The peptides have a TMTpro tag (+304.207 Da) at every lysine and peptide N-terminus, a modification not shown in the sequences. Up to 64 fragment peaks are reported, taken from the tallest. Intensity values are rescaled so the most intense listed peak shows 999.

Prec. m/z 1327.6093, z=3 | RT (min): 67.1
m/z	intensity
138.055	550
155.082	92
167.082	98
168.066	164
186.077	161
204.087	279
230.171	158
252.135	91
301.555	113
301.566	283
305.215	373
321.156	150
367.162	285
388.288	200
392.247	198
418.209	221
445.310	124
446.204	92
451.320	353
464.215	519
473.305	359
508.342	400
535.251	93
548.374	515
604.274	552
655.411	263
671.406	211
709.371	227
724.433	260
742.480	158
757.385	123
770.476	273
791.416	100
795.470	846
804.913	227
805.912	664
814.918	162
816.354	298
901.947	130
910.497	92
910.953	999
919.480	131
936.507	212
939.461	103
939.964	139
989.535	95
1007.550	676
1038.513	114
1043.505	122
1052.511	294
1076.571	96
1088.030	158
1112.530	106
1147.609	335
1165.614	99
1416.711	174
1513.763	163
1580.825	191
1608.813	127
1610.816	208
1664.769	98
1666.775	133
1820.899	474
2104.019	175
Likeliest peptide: SSTEARPGTSTAGTPDGPEAPPGPDAS[+79.9663]PDAS[+79.9663]FGK (probable)
Modified residues: phosphorylation on S27 and phosphorylation on S31; Molecular formula: C150[13C]14H258N40[15N]4O66P2; Error: +1.2 ppm; Bonds covered: 11 of 33; Protein: Membrane-associated phosphatidylinositol transfer protein 1 (Pitpnm1, O35954); Residues: 274-307; Residues the ladder does not order: S2-E4, A5-R6, P7-T14, P15-D16, P18-E19, P21-S31
Assignments:
int(PG)	155.082
int(PPG)	252.135
whole tag	305.215
int(PDGP)	367.162
b1+	392.247
y1+	451.320
int(PPGPD)	464.215
y2+	508.342
int(PPGPDA)	535.251
y3+	655.411
b4+	709.371
y4-H3PO4+	724.433
y5-H3PO4+	795.470
b14++	804.913
b16-H2O++	901.947
y6-H3PO4+	910.497
b16++	910.953
b6-NH3+	919.480
b6+	936.507
b17++	939.461
b17++ 13C	939.964
y7-H3PO4+	1007.550
b19-H2O++	1043.505
b19++	1052.511
b20++	1088.030
a14+	1580.825
b14+	1608.813
b16+	1820.899
b19+	2104.019

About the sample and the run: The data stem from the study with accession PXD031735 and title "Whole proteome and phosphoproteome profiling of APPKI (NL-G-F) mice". The sample material stems from Mus musculus. Peptides were generated by digestion with trypsin. MS instrument: Q Exactive HF | fragmentation: HCD.